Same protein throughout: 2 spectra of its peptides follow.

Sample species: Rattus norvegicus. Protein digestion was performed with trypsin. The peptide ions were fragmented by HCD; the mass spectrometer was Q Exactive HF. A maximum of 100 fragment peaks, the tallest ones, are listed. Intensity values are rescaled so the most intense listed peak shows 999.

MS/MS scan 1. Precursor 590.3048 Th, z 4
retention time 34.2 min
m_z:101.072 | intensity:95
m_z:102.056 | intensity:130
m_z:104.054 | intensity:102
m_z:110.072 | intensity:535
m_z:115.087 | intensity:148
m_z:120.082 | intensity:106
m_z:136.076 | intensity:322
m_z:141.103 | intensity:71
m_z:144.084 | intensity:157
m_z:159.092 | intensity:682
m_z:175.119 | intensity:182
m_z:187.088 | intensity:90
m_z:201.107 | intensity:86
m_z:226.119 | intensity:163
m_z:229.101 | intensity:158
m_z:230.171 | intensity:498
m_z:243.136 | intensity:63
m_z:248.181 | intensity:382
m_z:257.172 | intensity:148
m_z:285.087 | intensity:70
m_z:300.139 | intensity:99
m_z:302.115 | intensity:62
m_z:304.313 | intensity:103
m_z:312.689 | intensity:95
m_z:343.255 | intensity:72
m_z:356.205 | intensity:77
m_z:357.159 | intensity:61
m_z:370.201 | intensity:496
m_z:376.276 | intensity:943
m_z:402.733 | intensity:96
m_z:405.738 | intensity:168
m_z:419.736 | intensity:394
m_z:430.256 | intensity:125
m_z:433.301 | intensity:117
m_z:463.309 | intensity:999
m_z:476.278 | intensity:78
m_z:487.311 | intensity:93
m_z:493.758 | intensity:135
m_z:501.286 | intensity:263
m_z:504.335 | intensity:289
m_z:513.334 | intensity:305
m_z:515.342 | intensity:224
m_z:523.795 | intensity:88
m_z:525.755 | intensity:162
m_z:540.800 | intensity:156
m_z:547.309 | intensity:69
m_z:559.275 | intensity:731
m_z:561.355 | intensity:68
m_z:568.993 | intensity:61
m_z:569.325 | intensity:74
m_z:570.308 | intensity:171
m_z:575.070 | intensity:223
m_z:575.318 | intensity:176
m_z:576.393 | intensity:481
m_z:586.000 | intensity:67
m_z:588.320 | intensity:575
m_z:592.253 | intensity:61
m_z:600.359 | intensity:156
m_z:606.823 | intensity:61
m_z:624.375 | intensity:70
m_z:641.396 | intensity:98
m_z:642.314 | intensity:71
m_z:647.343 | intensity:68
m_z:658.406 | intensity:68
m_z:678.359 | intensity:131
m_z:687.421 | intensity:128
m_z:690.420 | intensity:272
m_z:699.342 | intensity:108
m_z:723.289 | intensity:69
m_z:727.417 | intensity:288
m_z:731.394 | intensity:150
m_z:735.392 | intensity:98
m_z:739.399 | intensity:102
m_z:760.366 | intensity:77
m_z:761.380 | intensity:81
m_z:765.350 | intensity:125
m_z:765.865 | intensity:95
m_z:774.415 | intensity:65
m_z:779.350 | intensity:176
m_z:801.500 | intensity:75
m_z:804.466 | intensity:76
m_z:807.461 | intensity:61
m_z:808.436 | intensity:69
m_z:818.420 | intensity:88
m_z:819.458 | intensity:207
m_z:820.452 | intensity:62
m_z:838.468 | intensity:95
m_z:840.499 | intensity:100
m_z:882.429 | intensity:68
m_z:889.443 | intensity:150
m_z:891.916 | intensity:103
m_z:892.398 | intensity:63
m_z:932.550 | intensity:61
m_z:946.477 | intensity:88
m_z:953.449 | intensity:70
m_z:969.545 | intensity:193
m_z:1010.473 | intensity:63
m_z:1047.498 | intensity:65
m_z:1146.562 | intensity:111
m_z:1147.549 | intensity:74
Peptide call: [TMT6plex]-AEASWDSAVHNC[Carbamidomethyl]PQLSK[TMT6plex]
Assignment confidence: 99%
Fragment matches: 101.072 immonium Q; 102.056 immonium E; 110.072 immonium H; 159.092 immonium W; 230.171 cleaved tag; 376.276 y1; 430.256 b2; 463.309 y2; 501.286 b3; 570.308 b4-H2O; 576.393 y3; 588.320 b4; 606.823 y8^2+; 642.314 b10^2+; 647.343 y9-H2O^2+; 687.421 y4-NH3; 699.342 b11^2+; 735.392 y11^2+; 779.350 b12^2+; 801.500 y5; 891.916 b14^2+; 1047.498 b8; 1146.562 b9

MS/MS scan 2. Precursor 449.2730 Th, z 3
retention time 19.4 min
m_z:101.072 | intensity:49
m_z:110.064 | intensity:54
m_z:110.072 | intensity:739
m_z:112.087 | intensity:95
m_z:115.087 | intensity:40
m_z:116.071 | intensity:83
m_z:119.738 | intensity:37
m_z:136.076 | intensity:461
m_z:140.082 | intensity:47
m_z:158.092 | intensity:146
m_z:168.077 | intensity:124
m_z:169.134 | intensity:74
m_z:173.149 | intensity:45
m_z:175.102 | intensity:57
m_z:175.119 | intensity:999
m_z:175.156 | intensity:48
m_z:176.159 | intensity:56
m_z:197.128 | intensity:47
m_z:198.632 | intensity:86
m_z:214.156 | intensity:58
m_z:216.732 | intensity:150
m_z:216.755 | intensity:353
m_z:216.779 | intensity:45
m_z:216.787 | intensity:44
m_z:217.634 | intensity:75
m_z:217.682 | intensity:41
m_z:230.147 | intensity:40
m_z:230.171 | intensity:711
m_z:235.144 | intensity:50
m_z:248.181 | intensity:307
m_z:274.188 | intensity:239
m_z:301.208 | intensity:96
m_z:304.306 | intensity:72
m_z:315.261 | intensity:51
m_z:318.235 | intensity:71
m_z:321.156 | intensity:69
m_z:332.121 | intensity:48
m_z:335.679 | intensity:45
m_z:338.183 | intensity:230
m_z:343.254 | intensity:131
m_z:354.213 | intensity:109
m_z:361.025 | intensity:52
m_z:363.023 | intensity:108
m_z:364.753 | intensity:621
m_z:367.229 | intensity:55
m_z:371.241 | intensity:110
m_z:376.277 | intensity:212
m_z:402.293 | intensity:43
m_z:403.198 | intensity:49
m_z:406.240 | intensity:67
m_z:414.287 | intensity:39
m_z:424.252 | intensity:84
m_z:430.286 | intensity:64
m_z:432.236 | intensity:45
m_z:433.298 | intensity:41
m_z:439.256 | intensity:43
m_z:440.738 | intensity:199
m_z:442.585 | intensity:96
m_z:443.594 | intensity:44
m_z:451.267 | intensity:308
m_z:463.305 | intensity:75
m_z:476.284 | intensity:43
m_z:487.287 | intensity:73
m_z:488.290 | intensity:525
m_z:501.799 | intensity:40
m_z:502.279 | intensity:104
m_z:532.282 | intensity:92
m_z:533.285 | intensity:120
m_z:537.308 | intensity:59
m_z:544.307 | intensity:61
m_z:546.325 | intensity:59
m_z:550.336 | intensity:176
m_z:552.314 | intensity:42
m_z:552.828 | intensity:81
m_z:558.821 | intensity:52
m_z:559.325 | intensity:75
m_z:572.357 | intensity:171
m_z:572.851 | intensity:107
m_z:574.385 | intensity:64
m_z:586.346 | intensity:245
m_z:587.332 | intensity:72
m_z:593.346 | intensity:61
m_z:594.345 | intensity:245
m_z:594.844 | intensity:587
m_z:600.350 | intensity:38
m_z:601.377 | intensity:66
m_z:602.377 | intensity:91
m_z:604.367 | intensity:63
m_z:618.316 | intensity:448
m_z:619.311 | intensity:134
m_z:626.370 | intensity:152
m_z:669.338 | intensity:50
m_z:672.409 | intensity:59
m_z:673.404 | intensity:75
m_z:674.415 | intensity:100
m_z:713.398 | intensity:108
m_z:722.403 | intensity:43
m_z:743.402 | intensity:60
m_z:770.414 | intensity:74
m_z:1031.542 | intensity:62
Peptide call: [TMT6plex]-IC[Carbamidomethyl]DK[TMT6plex]PVR
Assignment confidence: 95%
Fragment matches: 112.087 immonium R-NH3; 158.092 y1-NH3; 175.119 y1; 230.171 cleaved tag; 274.188 y2; 315.261 a1; 343.254 b1; 354.213 y3-NH3; 364.753 y4^2+; 371.241 y3; 443.594 precursor-NH3^3+; 488.290 b4^2+; 502.279 y6^2+; 586.346 b6^2+; 618.316 b3; 673.404 precursor^2+

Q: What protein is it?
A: Kinesin family member 13B (Kif13b, A0ABK0LK29).